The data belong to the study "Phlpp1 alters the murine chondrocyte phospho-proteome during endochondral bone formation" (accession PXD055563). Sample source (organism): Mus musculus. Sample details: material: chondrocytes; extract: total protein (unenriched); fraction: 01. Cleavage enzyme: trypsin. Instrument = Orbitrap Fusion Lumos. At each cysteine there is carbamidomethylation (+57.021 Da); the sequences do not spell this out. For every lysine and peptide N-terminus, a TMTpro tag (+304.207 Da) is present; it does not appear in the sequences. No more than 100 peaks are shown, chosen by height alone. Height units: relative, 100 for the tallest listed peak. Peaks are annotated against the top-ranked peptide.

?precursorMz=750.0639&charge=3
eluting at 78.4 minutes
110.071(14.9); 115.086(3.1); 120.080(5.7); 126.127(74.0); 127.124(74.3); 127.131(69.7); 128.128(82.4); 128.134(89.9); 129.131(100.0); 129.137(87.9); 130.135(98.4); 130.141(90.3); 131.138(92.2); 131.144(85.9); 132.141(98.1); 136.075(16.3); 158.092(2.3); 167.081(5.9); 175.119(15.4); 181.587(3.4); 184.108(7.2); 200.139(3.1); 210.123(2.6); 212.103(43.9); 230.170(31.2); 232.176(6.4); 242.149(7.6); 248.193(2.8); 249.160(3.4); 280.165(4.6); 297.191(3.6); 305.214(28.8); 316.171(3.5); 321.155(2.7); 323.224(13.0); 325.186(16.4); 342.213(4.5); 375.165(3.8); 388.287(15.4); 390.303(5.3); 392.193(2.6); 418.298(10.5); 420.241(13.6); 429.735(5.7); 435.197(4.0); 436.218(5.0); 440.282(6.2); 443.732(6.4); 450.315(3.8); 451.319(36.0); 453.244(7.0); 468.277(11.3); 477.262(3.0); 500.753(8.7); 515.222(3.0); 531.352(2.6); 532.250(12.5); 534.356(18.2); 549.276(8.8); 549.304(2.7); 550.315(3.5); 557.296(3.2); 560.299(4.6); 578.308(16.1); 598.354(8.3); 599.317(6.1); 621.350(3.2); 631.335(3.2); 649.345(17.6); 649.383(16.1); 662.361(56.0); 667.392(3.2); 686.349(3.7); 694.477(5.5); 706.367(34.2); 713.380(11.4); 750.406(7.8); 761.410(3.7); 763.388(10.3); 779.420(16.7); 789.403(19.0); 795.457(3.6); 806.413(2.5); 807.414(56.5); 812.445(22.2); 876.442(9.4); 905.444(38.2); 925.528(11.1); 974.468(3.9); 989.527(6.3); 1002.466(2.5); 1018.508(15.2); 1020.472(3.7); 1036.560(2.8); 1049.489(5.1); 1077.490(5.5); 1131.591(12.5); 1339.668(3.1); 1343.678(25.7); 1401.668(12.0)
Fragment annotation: 451.319 (y1); 598.354 (y2); 713.380 (y3); 876.442 (y4); 989.527 (y5); 420.241 (b1); 477.262 (b2); 578.308 (b3); 649.345 (b4); 706.367 (b5); 807.414 (b6); 1018.508 (b8); 1131.591 (b9); 534.356 (y2-CH4SO); 649.383 (y3-CH4SO); 812.445 (y4-CH4SO); 925.528 (y5-CH4SO); 560.299 (b3-H2O); 631.335 (b4-H2O); 789.403 (b6-H2O); 550.315 (a3); 621.350 (a4); 779.420 (a6); 325.186 (int(PNL)); 453.244 (int(PNLQ)); 136.075 (Y immonium); 305.214 (cleaved tag); 126.127 (tag reporter); 127.124 (tag reporter); 127.131 (tag reporter); 128.128 (tag reporter); 128.134 (tag reporter); 129.131 (tag reporter); 129.137 (tag reporter); 130.135 (tag reporter); 130.141 (tag reporter); 131.138 (tag reporter); 131.144 (tag reporter); 132.141 (tag reporter)
Candidate peptides:
1. DGTAGTPNLQLYDM(ox)K | 99%
Chemical formula: C85[13C]14H160N20[15N]4O32S
Calculated monoisotopic mass: 2247.1702 Da
Error: -0.2 ppm
Explained intensity: 74%
Backbone bonds with an ion: 13 of 14
Protein: Eukaryotic translation initiation factor 2A (Eif2a, Q8BJW6)
Location: 101-115
Organism: Mus musculus
Precursor neutral mass: 2247.170 Da